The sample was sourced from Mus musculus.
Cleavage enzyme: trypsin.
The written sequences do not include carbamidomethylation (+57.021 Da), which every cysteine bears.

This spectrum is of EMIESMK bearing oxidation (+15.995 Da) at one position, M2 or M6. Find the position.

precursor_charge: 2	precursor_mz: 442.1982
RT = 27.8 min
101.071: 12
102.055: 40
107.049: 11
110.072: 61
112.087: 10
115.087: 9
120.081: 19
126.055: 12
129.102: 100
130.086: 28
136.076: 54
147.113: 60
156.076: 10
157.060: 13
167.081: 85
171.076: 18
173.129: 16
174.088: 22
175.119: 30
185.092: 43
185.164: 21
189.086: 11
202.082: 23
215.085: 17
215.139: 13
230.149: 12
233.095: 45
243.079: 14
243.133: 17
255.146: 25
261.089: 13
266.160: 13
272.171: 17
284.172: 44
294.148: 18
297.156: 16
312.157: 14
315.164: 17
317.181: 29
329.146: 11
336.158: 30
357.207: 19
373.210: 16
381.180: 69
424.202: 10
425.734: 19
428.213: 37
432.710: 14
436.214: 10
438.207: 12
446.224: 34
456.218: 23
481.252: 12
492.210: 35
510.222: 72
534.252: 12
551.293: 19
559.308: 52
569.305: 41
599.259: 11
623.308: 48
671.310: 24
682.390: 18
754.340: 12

ion(s): y3 at 381.180, y4 at 510.222 and y5 at 623.308 | fits: M6 | does not fit: M2. The peptide is EMIESM[+15.9949]K, with the modification on M6.

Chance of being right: 99%
Ions assigned: 102.06 -> a1, 129.10 -> y1-H2O, 130.09 -> y1-NH3, 147.11 -> y1, 230.15 -> y2-CH4SO, 233.10 -> a2, 243.08 -> b2-H2O, 261.09 -> b2, 294.15 -> y2, 312.16 -> y5++, 317.18 -> y3-CH4SO, 381.18 -> y3, 446.22 -> y4-CH4SO, 492.21 -> y4-H2O, 510.22 -> y4, 559.31 -> y5-CH4SO, 623.31 -> y5, 754.34 -> y6